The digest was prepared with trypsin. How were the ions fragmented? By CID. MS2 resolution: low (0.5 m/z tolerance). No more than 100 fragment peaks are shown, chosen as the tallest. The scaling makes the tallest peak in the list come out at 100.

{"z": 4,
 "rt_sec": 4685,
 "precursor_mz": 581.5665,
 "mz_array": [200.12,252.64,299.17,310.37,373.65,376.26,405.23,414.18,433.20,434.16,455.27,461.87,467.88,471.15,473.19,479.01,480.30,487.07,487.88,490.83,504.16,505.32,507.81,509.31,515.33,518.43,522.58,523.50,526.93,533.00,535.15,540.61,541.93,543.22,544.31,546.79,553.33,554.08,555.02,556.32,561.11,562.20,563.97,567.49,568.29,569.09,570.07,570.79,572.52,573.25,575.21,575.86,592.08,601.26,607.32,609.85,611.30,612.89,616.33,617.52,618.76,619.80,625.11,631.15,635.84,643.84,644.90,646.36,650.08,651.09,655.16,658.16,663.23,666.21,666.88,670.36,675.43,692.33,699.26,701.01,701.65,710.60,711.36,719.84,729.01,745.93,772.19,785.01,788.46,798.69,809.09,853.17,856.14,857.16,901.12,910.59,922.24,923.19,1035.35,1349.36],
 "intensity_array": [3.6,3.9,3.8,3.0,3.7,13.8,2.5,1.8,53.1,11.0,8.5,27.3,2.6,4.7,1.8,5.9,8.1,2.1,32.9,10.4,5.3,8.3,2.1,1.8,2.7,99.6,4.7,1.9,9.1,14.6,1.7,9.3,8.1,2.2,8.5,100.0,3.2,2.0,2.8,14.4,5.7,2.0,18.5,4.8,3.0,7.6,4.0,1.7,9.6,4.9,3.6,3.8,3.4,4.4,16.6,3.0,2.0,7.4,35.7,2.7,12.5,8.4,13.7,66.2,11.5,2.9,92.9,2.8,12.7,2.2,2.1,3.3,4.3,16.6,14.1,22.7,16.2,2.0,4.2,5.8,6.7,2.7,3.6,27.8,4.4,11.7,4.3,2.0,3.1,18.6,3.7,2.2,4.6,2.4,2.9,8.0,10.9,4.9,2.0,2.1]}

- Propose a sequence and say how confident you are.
  (tmt)-ESSIYLIGGSIPEEDAGK(tmt) (high, 99%)

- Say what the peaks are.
  376.26: y1
433.20: y2
504.16: y3
487.88: y7^2
544.31: y8^2
616.33: y10^2
644.90: y11^2
533.00: b3
646.36: b4
922.24: b6
461.87: b6^2
518.43: b7^2
546.79: b8^2
575.21: b9^2
618.76: b10^2
675.43: b11^2
788.46: b13^2
910.59: b15^2
601.26: y4-H2O
607.32: y10-H2O^2
635.84: y11-H2O^2
666.21: b11-H2O^2
505.32: a3
434.16: y2 iso1
923.19: b6 iso1

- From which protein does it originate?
  Omega-amidase NIT2 (Nit2, Q9JHW2), residues 75 to 92.

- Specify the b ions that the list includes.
  b3, b4, b6, b7, b8, b9, b10, b11, b13 and b15.

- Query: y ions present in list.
  y1, y2, y3, y7, y8, y10 and y11.

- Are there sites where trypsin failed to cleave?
  No.